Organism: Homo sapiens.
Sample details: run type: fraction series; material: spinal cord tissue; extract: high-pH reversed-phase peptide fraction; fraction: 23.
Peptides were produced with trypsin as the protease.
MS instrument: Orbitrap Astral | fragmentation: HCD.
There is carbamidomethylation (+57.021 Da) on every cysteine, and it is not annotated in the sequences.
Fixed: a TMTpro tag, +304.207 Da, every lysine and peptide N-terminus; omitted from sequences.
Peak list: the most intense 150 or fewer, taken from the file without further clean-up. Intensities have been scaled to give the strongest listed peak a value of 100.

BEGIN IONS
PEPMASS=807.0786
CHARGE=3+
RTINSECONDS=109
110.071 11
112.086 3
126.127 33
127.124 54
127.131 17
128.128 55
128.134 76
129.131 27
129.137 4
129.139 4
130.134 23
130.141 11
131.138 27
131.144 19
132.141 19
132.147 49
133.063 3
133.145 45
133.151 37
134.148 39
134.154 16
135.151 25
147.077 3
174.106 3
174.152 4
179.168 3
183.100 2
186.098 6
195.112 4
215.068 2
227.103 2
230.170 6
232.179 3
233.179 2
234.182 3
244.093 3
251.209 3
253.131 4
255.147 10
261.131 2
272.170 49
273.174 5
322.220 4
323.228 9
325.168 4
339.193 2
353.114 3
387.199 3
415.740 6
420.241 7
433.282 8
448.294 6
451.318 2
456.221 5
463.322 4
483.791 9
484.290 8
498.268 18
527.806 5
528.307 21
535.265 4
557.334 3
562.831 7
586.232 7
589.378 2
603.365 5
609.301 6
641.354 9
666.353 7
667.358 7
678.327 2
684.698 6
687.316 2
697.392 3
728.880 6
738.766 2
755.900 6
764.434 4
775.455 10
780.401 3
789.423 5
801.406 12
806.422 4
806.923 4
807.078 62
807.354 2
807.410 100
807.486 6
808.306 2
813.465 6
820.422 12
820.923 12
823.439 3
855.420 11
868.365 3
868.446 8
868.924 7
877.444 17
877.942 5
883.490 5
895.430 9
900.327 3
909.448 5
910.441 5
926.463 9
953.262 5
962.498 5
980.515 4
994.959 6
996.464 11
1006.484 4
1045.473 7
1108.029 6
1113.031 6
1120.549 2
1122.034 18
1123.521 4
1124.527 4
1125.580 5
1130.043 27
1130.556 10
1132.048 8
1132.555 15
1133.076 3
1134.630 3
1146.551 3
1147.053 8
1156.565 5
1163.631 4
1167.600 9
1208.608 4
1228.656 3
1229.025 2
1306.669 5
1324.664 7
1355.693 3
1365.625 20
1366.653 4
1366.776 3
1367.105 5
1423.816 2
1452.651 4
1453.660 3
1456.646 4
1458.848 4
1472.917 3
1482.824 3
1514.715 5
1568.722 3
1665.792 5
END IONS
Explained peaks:
112.09,immonium R-NH3
126.13,tag reporter
127.12,tag reporter
127.13,tag reporter
128.13,tag reporter
128.13,tag reporter
129.13,tag reporter
129.14,tag reporter
129.14,tag reporter
130.13,tag reporter
130.14,tag reporter
131.14,tag reporter
131.14,tag reporter
132.14,tag reporter
132.15,tag reporter
133.15,tag reporter
133.15,tag reporter
134.15,tag reporter
134.15,tag reporter
135.15,tag reporter
255.15,y2-NH3
272.17,y2
273.17,y2 M+1
325.17,y6-NH3^2
420.24,b1
498.27,y4
527.81,b4^2
586.23,internal PETEE
666.35,y6
755.90,b8^2
780.40,y7
801.41,p-NH3^3
807.08,p^3
807.41,p^3 M+1
820.42,b9^2
820.92,b9^2 M+1
868.45,b10-H2O^2
868.92,b10-NH3^2
877.44,b10^2
877.94,b10^2 M+1
909.45,y8
1134.63,b5-NH3
1365.63,y12
1452.65,y13
1453.66,y13 M+1
Interpretation: DKDSPETEENPAPEPR, 99%
PTMs: only the fixed ones; Chemical formula: C90[13C]14H165N23[15N]4O38; Precursor mass error: -0.8 ppm; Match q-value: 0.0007; Source protein: Hepatic and glial cell adhesion molecule (HEPACAM, Q14CZ8); Protein positions: 315-330; Taxon: Homo sapiens; Measured neutral mass: 2418.214 Da